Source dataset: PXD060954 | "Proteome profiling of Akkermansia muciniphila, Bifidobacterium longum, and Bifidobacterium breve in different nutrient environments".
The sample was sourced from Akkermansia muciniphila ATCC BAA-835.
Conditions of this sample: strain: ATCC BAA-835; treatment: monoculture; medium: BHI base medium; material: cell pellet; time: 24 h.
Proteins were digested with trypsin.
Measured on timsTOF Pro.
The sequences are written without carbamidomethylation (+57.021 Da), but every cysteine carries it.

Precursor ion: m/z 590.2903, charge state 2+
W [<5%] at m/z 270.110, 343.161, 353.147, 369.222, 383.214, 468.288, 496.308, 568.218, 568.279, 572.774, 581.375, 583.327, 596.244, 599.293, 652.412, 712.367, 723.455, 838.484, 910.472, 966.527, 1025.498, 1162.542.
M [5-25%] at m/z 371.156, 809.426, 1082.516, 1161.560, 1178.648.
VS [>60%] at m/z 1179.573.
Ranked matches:
* PGDTPESLHAR 99%
Mods: none; Formula: C49H78N16O18; Calculated monoisotopic mass: 1178.5680 Da; Precursor mass error: -1.7 ppm; Bonds covered: 7 of 10; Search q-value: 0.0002; Protein: Phosphoribosylglycinamide formyltransferase (purN, B2URM1); Location: 164-174; Species: Akkermansia muciniphila; Observed mass: 1178.566 Da; Specificity: one end was not made by the enzyme
Annotated peaks: p (1179.573); y7 (809.426); b4 (371.156); y10 (1082.516); y9 (1025.498); y8 (910.472); y5 (583.327); a4 (343.161); b3 (270.110); y6 (712.367); b4-H2O (353.147); y3 (383.214)